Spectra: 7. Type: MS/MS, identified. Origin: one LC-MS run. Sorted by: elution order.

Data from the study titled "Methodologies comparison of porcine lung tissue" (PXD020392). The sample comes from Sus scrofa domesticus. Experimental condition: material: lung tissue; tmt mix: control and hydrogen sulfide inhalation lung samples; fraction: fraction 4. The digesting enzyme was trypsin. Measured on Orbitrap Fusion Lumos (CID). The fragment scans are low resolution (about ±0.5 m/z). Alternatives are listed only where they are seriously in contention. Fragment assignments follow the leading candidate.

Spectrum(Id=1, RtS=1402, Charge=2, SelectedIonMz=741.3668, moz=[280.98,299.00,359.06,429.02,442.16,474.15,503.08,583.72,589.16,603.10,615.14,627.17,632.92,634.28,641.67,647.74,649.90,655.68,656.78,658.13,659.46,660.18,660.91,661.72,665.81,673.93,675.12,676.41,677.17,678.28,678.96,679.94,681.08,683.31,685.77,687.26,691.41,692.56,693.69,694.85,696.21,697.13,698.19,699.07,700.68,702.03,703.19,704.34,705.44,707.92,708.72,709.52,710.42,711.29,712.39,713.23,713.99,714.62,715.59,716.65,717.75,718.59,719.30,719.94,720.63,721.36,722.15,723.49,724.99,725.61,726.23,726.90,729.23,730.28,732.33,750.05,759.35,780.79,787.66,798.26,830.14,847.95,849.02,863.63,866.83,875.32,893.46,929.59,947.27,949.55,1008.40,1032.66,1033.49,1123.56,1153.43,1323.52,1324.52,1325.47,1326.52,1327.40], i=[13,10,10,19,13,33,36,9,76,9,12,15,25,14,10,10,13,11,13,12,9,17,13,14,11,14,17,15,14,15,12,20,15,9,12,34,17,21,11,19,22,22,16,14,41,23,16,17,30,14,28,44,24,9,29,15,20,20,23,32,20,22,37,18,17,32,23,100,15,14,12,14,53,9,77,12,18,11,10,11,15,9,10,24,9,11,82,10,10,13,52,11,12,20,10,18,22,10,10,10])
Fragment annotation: 634.28 -> y6, 721.36 -> y7, 893.46 -> y9, 1008.40 -> y10, 1123.56 -> y11, 359.06 -> b1, 474.15 -> b2, 589.16 -> b3, 732.33 -> precursor-H2O++
Top hit: [TMT6plex]-EDDTASVSTATR, probability 0.99

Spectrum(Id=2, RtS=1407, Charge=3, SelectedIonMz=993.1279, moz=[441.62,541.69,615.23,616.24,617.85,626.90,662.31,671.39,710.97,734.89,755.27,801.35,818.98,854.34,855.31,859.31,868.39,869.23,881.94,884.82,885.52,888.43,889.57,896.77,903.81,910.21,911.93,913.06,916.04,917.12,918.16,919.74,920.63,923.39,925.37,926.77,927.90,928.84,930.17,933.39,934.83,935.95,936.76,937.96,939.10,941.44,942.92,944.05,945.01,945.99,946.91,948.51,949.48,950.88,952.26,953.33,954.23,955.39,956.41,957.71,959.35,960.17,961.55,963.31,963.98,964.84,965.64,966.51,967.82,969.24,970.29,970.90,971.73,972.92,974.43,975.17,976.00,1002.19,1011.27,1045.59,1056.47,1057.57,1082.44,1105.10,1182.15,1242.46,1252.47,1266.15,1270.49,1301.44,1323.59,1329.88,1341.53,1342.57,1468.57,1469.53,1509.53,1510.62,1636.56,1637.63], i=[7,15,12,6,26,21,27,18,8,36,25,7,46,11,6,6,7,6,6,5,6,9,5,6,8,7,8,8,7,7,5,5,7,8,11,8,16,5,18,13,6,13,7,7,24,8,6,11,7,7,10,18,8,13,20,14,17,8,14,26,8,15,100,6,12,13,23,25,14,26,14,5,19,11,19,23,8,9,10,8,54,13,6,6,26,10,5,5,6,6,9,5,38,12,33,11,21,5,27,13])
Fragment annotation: 615.23 -> y7, 801.35 -> y9, 888.43 -> y10, 959.35 -> y11, 1056.47 -> y12, 1242.46 -> y14, 1468.57 -> y16, 734.89 -> y16++, 1636.56 -> y18, 818.98 -> y18++, 948.51 -> y21++, 441.62 -> b8++, 1082.44 -> b10, 541.69 -> b10++, 1270.49 -> b12, 1341.53 -> b13, 671.39 -> b13++, 1509.53 -> b15, 755.27 -> b15++, 868.39 -> b17++, 961.55 -> b19++, 1045.59 -> b21++, 1182.15 -> b24++, 1266.15 -> b26++, 1301.44 -> b27++, 1252.47 -> b12-H2O, 1323.59 -> b13-H2O, 859.31 -> b17-H2O++, 925.37 -> a9, 854.34 -> y19++ or a8, 616.24 -> y7 13C, 889.57 -> y10 13C, 1057.57 -> y12 13C, 1342.57 -> b13 13C, 1469.53 -> y16 13C, 1510.62 -> b15 13C, 1637.63 -> y18 13C
Top hit: [TMT6plex]-ASHGEGGGAESTAPAPEGEPASGEPAAGSGR, probability 0.99

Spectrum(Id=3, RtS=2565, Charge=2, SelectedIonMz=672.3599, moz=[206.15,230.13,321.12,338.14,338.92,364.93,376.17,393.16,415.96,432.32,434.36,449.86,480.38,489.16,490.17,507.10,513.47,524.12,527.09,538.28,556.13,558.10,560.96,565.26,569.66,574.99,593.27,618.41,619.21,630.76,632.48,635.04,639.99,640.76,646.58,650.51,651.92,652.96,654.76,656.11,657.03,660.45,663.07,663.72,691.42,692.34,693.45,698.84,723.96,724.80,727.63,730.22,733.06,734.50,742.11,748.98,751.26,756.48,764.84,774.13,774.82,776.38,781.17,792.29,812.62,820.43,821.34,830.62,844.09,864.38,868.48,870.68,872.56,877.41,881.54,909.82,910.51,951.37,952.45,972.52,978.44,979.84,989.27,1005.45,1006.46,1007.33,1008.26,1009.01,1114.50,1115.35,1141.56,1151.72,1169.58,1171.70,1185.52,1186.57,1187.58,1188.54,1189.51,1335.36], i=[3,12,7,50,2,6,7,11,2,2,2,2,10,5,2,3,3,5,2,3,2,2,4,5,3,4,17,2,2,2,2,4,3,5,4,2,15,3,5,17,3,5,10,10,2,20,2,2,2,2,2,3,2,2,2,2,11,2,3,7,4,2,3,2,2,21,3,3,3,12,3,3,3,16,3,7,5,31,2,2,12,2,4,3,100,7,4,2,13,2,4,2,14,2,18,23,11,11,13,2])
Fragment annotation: 338.14 -> y2, 524.12 -> y4, 751.26 -> y6, 376.17 -> y6++, 864.38 -> y7, 951.37 -> y8, 393.16 -> b1, 480.38 -> b2, 593.27 -> b3, 692.34 -> b4, 820.43 -> b5, 877.41 -> b6, 1006.46 -> b7, 1169.58 -> b8, 321.12 -> y2-NH3, 507.10 -> y4-NH3, 565.26 -> a3, 978.44 -> a7, 1141.56 -> a8, 663.07 -> precursor-H2O++, 693.45 -> b4 13C, 821.34 -> b5 13C, 952.45 -> y8 13C, 1007.33 -> b7 13C
Top hit: [TMT6plex]-YSIVQGEYR, probability 0.99

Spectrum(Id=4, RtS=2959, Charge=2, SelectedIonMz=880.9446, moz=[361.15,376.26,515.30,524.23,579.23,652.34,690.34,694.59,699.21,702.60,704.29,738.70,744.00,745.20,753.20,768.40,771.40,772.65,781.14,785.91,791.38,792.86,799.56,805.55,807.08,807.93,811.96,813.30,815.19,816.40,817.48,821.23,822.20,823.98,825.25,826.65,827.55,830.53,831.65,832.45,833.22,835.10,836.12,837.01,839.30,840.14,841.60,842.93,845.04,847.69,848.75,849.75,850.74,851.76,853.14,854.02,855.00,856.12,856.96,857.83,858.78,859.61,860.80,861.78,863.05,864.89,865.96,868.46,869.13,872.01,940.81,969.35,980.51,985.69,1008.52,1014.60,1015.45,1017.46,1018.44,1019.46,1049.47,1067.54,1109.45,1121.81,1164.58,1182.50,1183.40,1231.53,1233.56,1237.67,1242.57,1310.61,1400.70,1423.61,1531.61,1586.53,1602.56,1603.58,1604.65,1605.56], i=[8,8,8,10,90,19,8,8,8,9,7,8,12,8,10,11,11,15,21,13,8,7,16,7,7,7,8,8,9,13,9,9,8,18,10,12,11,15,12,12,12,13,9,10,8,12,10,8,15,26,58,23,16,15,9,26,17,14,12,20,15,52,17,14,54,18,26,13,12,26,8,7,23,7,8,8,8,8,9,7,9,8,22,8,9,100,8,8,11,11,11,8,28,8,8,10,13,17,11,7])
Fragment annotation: 579.23 -> y5, 781.14 -> y7, 1008.52 -> y9, 1109.45 -> y10, 1237.67 -> y11, 1400.70 -> y12, 361.15 -> b1, 524.23 -> b2, 652.34 -> b3, 753.20 -> b4, 980.51 -> b6, 1067.54 -> b7, 1182.50 -> b8, 1310.61 -> b10, 1423.61 -> b11, 1586.53 -> b12, 1049.47 -> b7-H2O, 1164.58 -> b8-H2O, 872.01 -> precursor-H2O++, 1183.40 -> b8 13C
Top hit: [TMT6plex]-MYQTQVSDAGLYR, probability 0.99

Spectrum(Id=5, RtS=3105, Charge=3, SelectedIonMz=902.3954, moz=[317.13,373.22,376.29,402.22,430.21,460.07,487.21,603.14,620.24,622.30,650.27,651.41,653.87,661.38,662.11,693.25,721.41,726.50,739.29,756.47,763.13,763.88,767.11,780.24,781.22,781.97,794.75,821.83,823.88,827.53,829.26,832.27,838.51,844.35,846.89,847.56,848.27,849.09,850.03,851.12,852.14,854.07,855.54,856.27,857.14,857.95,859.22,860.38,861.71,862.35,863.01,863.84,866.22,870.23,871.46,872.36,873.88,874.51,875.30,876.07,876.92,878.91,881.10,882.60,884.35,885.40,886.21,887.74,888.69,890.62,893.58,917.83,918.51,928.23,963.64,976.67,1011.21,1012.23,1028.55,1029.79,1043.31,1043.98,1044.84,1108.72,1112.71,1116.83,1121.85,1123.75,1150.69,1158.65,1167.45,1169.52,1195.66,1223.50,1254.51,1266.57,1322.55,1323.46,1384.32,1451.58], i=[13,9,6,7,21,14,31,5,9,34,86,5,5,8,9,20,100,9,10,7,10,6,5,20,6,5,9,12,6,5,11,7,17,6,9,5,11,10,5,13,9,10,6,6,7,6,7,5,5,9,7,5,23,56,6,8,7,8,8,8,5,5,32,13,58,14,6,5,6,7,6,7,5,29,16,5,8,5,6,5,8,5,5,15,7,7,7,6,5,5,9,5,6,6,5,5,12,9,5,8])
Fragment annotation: 373.22 -> y3, 460.07 -> y4, 620.24 -> y5, 780.24 -> y6, 851.12 -> y7, 1011.21 -> y8, 1254.51 -> y10, 1028.55 -> y17++, 650.27 -> b4, 1108.72 -> b8, 1223.50 -> b9, 1322.55 -> b10, 662.11 -> b10++, 1451.58 -> b11, 726.50 -> b11++, 848.27 -> b13++, 928.23 -> b14++, 963.64 -> b15++, 1043.31 -> b16++, 1167.45 -> b18++, 622.30 -> a4, 763.13 -> y6-NH3 or b5, 651.41 -> b4 13C, 781.22 -> y6 13C, 1012.23 -> y8 13C, 1323.46 -> b10 13C
Top hit: [TMT6plex]-AVYSIDTEDVEDQC[Carbamidomethyl]AC[Carbamidomethyl]C[Carbamidomethyl]SPTR, probability 0.99

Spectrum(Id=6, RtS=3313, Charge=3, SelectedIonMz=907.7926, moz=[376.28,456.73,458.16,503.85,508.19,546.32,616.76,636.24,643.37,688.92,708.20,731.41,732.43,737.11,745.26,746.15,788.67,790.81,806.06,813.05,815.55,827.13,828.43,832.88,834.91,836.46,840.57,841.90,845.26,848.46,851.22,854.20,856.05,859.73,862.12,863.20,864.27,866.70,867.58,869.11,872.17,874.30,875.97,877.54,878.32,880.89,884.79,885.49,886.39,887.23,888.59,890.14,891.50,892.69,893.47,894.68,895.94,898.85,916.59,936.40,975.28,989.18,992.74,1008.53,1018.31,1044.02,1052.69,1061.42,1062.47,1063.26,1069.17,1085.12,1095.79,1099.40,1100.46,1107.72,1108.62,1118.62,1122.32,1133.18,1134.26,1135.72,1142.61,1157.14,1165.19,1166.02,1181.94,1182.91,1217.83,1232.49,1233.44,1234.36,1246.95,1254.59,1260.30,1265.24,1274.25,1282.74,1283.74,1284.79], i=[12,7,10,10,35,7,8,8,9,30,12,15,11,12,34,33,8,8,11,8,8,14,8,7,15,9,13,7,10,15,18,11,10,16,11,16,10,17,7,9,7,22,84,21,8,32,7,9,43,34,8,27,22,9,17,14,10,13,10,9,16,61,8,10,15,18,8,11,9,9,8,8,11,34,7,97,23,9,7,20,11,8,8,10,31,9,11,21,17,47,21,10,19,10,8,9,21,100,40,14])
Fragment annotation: 745.26 -> y7, 874.30 -> y8, 975.28 -> y9, 1232.49 -> y11, 616.76 -> y11++, 936.40 -> y16++, 1107.72 -> y19++, 1165.19 -> y20++, 508.19 -> b2, 636.24 -> b3, 503.85 -> b6++, 688.92 -> b9++, 989.18 -> b14++, 1181.94 -> b18++, 1217.83 -> b19++, 1274.25 -> b20++, 1233.44 -> y11 13C
Top hit: [TMT6plex]-YDQTIRPIC[Carbamidomethyl]LPC[Carbamidomethyl]TEGSNQALR, probability 0.99

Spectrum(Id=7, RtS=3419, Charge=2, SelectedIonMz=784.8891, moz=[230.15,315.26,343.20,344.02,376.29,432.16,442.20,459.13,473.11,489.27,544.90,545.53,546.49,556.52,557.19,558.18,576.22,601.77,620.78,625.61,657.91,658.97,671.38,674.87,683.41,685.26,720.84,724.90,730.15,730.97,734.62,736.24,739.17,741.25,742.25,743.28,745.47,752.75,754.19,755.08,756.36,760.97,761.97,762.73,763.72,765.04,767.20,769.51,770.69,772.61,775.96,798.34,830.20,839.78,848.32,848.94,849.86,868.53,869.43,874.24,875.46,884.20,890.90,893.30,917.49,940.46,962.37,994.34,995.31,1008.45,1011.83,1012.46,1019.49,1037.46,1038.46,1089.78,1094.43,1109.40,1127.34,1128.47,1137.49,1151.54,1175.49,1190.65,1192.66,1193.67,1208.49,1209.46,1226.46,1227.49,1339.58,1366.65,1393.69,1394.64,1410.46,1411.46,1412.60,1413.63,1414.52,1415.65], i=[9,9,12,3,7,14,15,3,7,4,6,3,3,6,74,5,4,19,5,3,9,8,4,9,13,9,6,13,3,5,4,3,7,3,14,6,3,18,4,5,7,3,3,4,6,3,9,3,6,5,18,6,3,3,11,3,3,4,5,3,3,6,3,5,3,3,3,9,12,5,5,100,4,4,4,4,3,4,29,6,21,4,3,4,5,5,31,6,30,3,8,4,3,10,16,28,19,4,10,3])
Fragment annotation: 432.16 -> y3, 884.20 -> y6, 1012.46 -> y7, 1127.34 -> y8, 1226.46 -> y9, 343.20 -> b1, 442.20 -> b2, 557.19 -> b3, 685.26 -> b4, 848.32 -> b5, 1008.45 -> b6, 1137.49 -> b7, 1208.49 -> b8, 1394.64 -> b9, 994.34 -> y7-H2O, 995.31 -> y7-NH3, 315.26 -> a1, 775.96 -> precursor-H2O++, 558.18 -> b3 13C, 1128.47 -> y8 13C, 1227.49 -> y9 13C
Top hit: [TMT6plex]-LVDQYC[Carbamidomethyl]EAWR, probability 0.99